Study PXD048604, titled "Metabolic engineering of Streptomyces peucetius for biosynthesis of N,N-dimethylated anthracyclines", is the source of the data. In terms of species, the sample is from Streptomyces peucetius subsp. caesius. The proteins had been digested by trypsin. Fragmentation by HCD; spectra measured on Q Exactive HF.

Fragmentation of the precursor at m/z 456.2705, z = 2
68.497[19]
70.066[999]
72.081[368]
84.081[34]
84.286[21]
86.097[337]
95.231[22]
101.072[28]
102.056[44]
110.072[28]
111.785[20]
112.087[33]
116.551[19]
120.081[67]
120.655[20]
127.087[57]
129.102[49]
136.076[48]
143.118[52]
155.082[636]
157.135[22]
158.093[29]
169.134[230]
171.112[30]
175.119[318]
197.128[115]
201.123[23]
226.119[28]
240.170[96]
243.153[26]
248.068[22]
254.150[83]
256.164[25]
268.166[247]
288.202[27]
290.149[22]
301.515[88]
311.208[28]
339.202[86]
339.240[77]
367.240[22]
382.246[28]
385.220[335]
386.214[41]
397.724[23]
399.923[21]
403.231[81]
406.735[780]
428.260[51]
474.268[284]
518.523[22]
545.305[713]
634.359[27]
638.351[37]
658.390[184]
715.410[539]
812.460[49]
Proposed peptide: VPGIAALDR (0.99)
Molecular formula: C40H70N12O12 | Error: +3.1 ppm | Bonds covered: 8 of 8 | Observed mass: 910.526 Da
Explained peaks: 70.066 = imm. P, 72.081 = imm. V, 86.097 = imm. L/I, 112.087 = imm. R-NH3, 127.087 = int PG-CO, 143.118 = int GI-CO, 155.082 = int PG, 158.093 = y(1)-NH3, 169.134 = a(2), 171.112 = int GI, 175.119 = y(1), 197.128 = b(2), 254.150 = b(3), 256.164 = int IAA, 268.166 = int PGI, 290.149 = y(2), 339.202 = int PGIA, 385.220 = y(3)-H2O, 403.231 = y(3), 406.735 = y(8) 2+, 474.268 = y(4), 545.305 = y(5), 658.390 = y(6), 715.410 = y(7), 812.460 = y(8)